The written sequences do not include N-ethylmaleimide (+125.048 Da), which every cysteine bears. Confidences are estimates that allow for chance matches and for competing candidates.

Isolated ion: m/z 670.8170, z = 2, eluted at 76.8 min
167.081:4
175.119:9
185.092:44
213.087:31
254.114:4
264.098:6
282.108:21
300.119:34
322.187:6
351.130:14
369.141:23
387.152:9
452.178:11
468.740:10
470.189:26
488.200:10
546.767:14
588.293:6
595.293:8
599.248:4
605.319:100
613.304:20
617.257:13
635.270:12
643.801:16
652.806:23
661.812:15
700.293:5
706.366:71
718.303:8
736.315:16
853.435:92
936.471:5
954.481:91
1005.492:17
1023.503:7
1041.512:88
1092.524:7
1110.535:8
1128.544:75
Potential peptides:
  DPSSTFTPWFR (firm, 99%)
Modified residues: none | Elemental formula: C63H85N15O18 | Mass error: -0.2 ppm | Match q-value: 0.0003 | Order taken from the database: P8-W9
Peak labels:
* 175.12 = y1
* 185.09 = a2
* 213.09 = b2
* 282.11 = b3-H2O
* 300.12 = b3
* 322.19 = y2
* 369.14 = b4-H2O
* 387.15 = b4
* 468.74 = y7-H2O²⁺
* 470.19 = b5-H2O
* 488.20 = b5
* 588.29 = y4-NH3
* 605.32 = y4
* 613.30 = y10²⁺
* 617.26 = b6-H2O
* 635.27 = b6
* 661.81 = precursor-H2O²⁺
* 706.37 = y5
* 718.30 = b7-H2O
* 736.32 = b7
* 853.44 = y6
* 936.47 = y7-H2O
* 954.48 = y7
* 1023.50 = y8-H2O
* 1041.51 = y8
* 1110.54 = y9-H2O
* 1128.54 = y9

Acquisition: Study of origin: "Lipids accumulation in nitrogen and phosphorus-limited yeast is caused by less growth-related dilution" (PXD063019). The study covers Yarrowia lipolytica and Rhodotorula toruloides. Sample conditions: strain: IFO0880; material: cells; method: label-free data-dependent acquisition, Orbitrap Fusion Lumos. Proteins were subjected to digestion with trypsin. Note that fragmentation was by HCD.